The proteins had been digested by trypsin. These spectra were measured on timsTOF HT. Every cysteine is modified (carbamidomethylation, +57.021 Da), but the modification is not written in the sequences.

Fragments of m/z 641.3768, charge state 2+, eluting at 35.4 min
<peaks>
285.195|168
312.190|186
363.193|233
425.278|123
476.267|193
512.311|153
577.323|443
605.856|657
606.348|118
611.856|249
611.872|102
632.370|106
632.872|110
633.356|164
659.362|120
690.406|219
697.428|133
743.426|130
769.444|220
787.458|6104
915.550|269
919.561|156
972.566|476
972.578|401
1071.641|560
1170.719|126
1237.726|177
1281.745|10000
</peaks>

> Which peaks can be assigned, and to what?
| m/z | ion |
|---|---|
| 285.195 | internal VGK |
| 312.190 | internal PLT |
| 363.193 | y3 |
| 425.278 | internal PLTL |
| 476.267 | y4 |
| 512.311 | internal PLTLS |
| 577.323 | y5 |
| 632.370 | precursor-H2O 2+ |
| 632.872 | precursor-NH3 2+ |
| 690.406 | y6 |
| 769.444 | y7-H2O |
| 787.458 | y7 |
| 915.550 | y8 |
| 919.561 | b9 |
| 972.578 | y9 |
| 1071.641 | y10 |
| 1170.719 | y11 |
| 1281.745 | precursor |

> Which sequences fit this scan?
(-17.03)-QVVGKPLTLSEK [0.99]

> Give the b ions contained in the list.
b9.

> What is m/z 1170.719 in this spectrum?
The signal at m/z 1170.719 corresponds to y11, namely the last 11 residues (VVGKPLTLSEK), charge 1+.

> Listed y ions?
y3, y4, y5, y6, y7, y8, y9, y10 and y11.

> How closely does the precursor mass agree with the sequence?
We calculate m/z 641.3743, so the error is +3.9 ppm.